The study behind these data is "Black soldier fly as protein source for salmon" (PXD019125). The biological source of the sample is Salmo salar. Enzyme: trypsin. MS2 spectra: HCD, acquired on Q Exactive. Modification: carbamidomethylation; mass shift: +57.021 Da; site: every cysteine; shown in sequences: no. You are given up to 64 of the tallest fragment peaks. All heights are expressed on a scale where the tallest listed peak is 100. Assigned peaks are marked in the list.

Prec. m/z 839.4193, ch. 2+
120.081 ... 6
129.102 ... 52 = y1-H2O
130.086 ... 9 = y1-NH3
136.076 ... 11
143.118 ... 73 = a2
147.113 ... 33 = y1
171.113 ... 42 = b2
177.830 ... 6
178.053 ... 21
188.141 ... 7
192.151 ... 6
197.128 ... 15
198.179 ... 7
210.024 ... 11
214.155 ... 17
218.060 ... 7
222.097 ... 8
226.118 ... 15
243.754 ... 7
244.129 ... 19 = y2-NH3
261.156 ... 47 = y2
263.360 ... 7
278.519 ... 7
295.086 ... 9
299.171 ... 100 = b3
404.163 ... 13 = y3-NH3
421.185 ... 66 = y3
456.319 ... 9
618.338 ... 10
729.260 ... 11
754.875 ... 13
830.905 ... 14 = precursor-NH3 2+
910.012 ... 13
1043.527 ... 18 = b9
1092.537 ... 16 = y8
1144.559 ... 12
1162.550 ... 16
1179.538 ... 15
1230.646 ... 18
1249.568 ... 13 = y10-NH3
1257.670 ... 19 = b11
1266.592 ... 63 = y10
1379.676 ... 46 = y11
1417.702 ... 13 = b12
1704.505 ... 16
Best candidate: GIQLSSWRDTICNK (prob. 0.99)
Modifications: only the fixed ones; Error: -3.8 ppm; Explained intensity: 69%; Backbone bonds with an ion: 8 of 13; Protein match: Mucin-5AC (LOC106587462, A0ABM3E1Z7); Species: Salmo salar; Observed mass: 1676.824 Da; Order not shown by the fragments: G1-I2, W7-D9, T10-I11